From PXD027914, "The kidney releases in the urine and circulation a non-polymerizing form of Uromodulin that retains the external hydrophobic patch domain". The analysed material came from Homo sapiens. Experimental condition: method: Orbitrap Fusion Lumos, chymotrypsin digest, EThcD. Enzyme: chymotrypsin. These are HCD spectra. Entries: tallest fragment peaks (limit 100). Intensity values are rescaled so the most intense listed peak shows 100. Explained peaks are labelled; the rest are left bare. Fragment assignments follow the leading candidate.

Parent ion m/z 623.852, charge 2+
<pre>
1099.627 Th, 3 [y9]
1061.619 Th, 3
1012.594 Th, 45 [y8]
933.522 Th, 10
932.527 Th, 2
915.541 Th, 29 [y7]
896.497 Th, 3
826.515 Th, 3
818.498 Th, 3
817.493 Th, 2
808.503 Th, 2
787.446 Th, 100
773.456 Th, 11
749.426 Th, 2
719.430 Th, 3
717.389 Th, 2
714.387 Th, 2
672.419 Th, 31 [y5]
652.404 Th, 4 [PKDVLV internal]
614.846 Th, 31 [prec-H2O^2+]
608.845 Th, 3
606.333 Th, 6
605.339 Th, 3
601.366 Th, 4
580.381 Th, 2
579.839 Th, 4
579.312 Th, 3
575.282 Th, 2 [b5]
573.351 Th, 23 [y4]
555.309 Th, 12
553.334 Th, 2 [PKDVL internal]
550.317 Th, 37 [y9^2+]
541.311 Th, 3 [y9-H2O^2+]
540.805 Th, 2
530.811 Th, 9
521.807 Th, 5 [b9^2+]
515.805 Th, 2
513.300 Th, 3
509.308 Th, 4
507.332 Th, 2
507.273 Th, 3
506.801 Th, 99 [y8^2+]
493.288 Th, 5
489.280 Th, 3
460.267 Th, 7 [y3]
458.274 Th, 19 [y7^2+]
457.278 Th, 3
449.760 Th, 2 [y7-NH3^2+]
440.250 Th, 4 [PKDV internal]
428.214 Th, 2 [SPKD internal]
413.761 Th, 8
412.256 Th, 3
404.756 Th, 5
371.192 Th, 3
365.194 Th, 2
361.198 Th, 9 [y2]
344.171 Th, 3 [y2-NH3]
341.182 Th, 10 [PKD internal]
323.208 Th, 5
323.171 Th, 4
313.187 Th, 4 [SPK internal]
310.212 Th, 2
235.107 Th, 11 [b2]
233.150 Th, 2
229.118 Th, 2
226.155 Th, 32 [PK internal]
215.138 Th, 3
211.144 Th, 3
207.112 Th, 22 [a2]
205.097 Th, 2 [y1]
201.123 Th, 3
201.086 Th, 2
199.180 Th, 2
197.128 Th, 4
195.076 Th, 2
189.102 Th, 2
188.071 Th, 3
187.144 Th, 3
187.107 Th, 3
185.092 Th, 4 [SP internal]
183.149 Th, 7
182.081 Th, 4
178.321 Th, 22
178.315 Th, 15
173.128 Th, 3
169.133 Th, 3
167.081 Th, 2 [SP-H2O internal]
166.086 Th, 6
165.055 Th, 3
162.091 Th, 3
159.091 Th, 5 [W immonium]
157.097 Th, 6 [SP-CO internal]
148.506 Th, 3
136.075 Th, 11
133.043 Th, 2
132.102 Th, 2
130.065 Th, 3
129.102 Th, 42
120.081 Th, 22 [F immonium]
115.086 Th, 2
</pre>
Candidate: FSPKDVLVRW (confidence 99%)
Modifications: none
Theoretical neutral mass: 1245.6870 Da
Intensity explained: 53%
Bond coverage: 8 of 9
Observed mass: 1245.689 Da
Peptide ends: one end was not made by the enzyme
Order not shown by the fragments: K4-D5